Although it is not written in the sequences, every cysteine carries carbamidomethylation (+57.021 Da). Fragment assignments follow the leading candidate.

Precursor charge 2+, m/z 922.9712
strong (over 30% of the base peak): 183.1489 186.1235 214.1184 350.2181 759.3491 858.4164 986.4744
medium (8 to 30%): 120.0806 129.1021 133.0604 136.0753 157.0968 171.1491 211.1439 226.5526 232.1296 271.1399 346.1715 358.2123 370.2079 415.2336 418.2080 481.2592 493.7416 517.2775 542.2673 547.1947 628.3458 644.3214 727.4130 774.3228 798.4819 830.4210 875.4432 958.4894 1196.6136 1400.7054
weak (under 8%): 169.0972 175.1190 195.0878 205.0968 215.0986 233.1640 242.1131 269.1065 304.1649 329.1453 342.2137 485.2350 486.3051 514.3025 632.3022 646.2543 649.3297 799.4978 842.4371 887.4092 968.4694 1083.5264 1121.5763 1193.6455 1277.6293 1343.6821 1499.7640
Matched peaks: imm(F) = 120.08, internal-GV-CO = 129.10, y1 = 133.06, imm(Y) = 136.08, internal-GV = 157.10, internal-PI-CO = 183.15, internal-FG = 205.10, internal-PI = 211.14, y2-H2O = 214.12, y2 = 232.13, internal-HM = 269.11, internal-GVN = 271.14, internal-FGV = 304.16, y3-NH3 = 329.15, y3 = 346.17, b3 = 350.22, internal-PIF = 358.21, internal-GVNV = 370.21, internal-PIFG = 415.23, internal-FGVN = 418.21, b4 = 481.26, y5-NH3 = 485.24, b8++ = 493.74, internal-PIFGV = 514.30, b9++ = 542.27, internal-HMYD = 547.19, internal-PIFGVN = 628.35, y6-NH3 = 632.30, b5 = 644.32, y6 = 649.33, b6 = 759.35, a7 = 830.42, y8-NH3 = 842.44, b7 = 858.42, b8-H2O = 968.47, b8 = 986.47, b9 = 1083.53, b10 = 1196.61, b11 = 1343.68, b12 = 1400.71, b13 = 1499.76
Candidate peptides:
1. LVHMYDVQPIFGVNVN 99%
Mods: none
Chemical formula: C85H129N21O23S
Monoisotopic mass: 1843.9291 Da
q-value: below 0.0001
Protein match: Hydrogenase, Fe-only (Ferpe_0292, H9UA90)
Position in protein: 112-127
Measured neutral mass: 1843.928 Da
Cleavage: one end was not made by the enzyme
Order not shown by the fragments: L1-H3

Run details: Sample organism: Fervidobacterium pennivorans DSM 9078. Sample details: strain: DSM 9078; genome: CP003260. The protease here was trypsin. Note that the instrument was Orbitrap Exploris 480.